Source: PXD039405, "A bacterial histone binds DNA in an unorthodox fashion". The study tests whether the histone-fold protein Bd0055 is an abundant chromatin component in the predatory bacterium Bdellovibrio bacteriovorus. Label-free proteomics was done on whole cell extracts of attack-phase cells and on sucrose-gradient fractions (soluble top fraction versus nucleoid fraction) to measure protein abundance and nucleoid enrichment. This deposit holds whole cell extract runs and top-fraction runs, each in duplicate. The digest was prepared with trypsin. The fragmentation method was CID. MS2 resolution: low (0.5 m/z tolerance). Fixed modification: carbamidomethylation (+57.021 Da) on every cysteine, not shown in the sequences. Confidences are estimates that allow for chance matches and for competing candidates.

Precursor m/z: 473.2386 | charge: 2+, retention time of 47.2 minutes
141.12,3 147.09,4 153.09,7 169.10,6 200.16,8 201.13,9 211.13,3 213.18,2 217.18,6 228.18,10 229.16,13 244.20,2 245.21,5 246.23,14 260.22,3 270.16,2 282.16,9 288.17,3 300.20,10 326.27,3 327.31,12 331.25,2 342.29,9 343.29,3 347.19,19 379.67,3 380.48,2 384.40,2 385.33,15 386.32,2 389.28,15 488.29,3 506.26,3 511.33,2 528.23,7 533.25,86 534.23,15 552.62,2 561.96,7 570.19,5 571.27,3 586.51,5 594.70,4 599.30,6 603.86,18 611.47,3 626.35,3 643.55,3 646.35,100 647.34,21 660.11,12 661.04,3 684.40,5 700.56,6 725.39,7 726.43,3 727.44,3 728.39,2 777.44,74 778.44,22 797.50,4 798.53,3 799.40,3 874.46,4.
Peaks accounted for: a2 141.12 | y1 147.09 | b2 169.10 | b3-H2O 282.16 | b3 300.20 | y3 347.19 | y7++ 389.28 | y5 533.25 | y5 iso1 534.23 | b6 599.30 | y6 646.35 | y6 iso1 647.34 | y7 777.44 | y7 iso1 778.44 | b8 799.40 | y8 874.46
Leading candidate: APMIADAEK
Confidence in the match: firm, 98%
Modified residues: none
Elemental formula: C40H68N10O14S
Precursor error: -1.1 ppm
Share of listed intensity explained: 61%
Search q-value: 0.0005
Source protein: DNA-directed RNA polymerase subunit beta' (rpoC, Q6MJ10)
Location: 638-646
Neutral mass: 944.463 Da